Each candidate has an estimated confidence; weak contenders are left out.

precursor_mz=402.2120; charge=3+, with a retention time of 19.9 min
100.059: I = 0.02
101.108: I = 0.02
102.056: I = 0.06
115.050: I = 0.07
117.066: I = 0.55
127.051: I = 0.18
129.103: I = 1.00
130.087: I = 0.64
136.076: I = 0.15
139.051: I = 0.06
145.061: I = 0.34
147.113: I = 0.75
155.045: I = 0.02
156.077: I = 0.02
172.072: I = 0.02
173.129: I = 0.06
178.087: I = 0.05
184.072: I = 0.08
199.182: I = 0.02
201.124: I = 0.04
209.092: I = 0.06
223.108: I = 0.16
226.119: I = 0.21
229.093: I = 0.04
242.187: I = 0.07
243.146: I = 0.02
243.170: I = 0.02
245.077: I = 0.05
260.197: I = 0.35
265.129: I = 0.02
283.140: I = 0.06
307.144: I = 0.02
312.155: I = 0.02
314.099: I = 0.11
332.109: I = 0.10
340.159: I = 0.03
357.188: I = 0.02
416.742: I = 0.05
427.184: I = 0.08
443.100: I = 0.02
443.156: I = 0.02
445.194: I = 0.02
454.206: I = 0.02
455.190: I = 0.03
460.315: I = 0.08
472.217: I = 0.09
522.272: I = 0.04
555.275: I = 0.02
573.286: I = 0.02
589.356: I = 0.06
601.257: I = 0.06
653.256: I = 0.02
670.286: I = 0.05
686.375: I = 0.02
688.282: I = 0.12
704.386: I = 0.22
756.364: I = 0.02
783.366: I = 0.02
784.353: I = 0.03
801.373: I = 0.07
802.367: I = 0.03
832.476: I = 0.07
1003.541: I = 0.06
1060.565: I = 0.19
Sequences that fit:
1) GSGGNKDESILK: 0.99
Calculated mass: 1203.6095 Da; Intensity explained: 77%; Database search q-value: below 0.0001; Protein match: Phosphate acetyltransferase (pta, A0A0B7GS72); Residues: 215-226; Observed mass: 1203.614 Da; Residues whose order the peaks leave open: G1-S2, G4-N5, S9-I10
Fragment ions:
mz,ion
101.108,imm(K)
102.056,imm(E)
115.050,GG internal
117.066,a2
127.051,b2-18
129.103,y1-18
130.087,y1-17
145.061,b2
147.113,y1
172.072,GN internal
173.129,SI-28 internal
184.072,b3-18
201.124,SI internal
229.093,GGN internal
242.187,y2-18
243.146,NK internal
243.170,y2-17
245.077,DE internal
260.197,y2
314.099,DES-18 internal
332.109,DES internal
357.188,GGNK internal
416.742,y7^2
445.194,DESI internal
460.315,y4
522.272,y10-17^2
589.356,y5
686.375,y6-18
704.386,y6
832.476,y7
1003.541,y9
1060.565,y10

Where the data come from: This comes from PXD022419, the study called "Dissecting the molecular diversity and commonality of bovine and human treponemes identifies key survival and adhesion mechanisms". The sample: material: cell pellet. The peptides result from digestion with trypsin. The measurements were made on Q Exactive.